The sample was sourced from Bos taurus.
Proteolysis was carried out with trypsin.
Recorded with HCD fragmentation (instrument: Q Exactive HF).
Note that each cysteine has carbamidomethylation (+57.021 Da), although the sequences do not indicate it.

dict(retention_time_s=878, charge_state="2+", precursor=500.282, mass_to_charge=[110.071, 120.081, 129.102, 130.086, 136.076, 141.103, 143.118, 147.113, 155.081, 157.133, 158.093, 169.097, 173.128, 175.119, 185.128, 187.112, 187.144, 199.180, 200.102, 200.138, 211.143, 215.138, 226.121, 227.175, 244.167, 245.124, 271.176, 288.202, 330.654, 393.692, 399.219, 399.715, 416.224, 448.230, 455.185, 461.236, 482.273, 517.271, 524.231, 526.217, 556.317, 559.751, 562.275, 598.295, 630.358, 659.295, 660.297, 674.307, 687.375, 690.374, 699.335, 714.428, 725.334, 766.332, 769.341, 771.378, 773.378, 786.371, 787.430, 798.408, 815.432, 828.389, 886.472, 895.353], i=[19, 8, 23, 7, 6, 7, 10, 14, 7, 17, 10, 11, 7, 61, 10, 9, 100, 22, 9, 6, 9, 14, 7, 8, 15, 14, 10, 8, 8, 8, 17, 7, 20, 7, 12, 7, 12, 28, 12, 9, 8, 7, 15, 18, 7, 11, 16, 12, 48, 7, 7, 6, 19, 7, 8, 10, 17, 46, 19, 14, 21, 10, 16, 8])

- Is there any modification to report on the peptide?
  No modifications to list.

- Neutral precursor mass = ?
  998.549 Da, which is the difference m/z − 1.00728 multiplied by 2.

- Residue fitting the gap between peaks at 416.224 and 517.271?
  Between the peaks lies a gap of 101.047, matching threonine (T), for which the residue mass is 101.048.

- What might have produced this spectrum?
  LAQGLTGPSR
How sure: 0.99

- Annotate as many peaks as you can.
  y1+: 175.119
y7+: 687.375
y5+: 517.271
y8+: 815.432
y4+: 416.224
a2+: 157.133
y8-H2O++: 399.219
y9+: 886.472
y8-NH3+: 798.408
y2-NH3+: 245.124
b2+: 185.128
y1-NH3+: 158.093
y6+: 630.358